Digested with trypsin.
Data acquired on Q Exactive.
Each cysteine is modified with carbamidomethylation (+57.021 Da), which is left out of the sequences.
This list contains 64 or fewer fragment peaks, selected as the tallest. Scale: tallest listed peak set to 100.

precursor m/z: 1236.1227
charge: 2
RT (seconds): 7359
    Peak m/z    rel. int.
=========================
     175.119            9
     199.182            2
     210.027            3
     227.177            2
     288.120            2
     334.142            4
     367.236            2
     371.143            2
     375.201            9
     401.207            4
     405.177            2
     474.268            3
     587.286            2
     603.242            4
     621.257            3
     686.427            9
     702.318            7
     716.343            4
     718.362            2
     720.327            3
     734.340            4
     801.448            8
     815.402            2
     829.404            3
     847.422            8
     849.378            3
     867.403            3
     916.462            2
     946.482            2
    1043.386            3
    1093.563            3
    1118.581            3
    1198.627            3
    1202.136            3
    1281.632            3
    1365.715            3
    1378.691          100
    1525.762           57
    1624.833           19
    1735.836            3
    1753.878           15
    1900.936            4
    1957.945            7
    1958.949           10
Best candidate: ILSAEGFEVFPYTTDDLVVAER
Conf.: very high, 99%
Mods: none
Formula: C113H171N25O37
Precursor error: +1.6 ppm
Matched intensity: 85%
Backbone bonds with an ion: 15 of 21
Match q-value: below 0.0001
Neutral mass: 2470.231 Da
Fragment matches: y1 = 175.119; y3 = 375.201; y4 = 474.268; y6 = 686.427; y7 = 801.448; y8 = 916.462; y10 = 1118.581; y11 = 1281.632; y12 = 1378.691; y13 = 1525.762; y14 = 1624.833; y15 = 1753.878; y16 = 1900.936; y17 = 1957.945; b2 = 227.177; b8 = 847.422; b9 = 946.482; b10 = 1093.563; y15-H2O = 1735.836; b4-H2O = 367.236; b8-H2O = 829.404; a2 = 199.182; internal-SAE = 288.120; internal-EGF = 334.142; internal-LSAE = 401.207; internal-AEGF = 405.177; y17 isotope = 1958.949